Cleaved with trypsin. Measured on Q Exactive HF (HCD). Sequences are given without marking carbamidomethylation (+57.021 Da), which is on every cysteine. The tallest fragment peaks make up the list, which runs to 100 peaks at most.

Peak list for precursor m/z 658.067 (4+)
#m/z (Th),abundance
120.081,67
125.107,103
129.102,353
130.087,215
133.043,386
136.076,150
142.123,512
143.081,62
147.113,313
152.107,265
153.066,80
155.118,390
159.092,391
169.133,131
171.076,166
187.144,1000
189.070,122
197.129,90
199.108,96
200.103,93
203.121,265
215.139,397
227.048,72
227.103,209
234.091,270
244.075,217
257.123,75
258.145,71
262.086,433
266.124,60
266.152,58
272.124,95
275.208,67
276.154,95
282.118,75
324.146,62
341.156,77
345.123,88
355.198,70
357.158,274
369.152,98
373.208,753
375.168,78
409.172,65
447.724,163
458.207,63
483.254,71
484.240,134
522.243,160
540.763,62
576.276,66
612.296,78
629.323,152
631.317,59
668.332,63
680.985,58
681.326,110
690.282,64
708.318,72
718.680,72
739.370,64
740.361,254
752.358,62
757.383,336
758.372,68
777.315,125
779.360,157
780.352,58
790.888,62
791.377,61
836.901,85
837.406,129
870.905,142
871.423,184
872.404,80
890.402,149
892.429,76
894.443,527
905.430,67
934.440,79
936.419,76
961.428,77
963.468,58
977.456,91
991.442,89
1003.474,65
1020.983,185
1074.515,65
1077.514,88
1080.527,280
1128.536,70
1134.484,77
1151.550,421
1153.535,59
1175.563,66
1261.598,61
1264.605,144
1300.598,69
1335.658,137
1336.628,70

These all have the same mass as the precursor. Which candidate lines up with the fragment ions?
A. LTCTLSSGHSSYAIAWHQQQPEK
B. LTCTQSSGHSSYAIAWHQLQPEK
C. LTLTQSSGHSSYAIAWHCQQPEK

A, peptide LTCTLSSGHSSYAIAWHQQQPEK. Looking at matched b and y ions, we get 23 for A, 8 for B and 5 for C.

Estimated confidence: 99%
Ion assignments:
  147.113 y1
  276.154 y2
  373.208 y3
  629.323 y5
  757.383 y6
  894.443 y7
  447.724 y7++
  1080.527 y8
  540.763 y8++
  1151.550 y9
  576.276 y9++
  1335.658 y11
  668.332 y11++
  836.901 y14++
  905.430 y15++
  977.456 y17++
  1020.983 y18++
  680.985 y18+++
  1077.514 y19++
  718.680 y19+++
  752.358 y20+++
  215.139 b2
  375.168 b3
  129.102 y1-H2O
  130.087 y1-NH3
  258.145 y2-H2O
  355.198 y3-H2O
  483.254 y4-H2O
  484.240 y4-NH3
  612.296 y5-NH3
  739.370 y6-H2O
  740.361 y6-NH3
  197.129 b2-H2O
  357.158 b3-H2O
  458.207 b4-H2O
  187.144 a2
  199.108 internal-PE-CO
  227.103 internal-PE
  234.091 internal-TC-CO
  244.075 internal-TC-H2O
  257.123 internal-QQ
  262.086 internal-TC
  266.124 internal-HQ
  282.118 internal-SGH
  324.146 internal-WH
  369.152 internal-SSGH
  409.172 internal-SSYA
  522.243 internal-HQQQ
  133.043 immonium C(cam)
  136.076 immonium Y
  159.092 immonium W
  681.326 y18+++ isotope
  837.406 y14++ isotope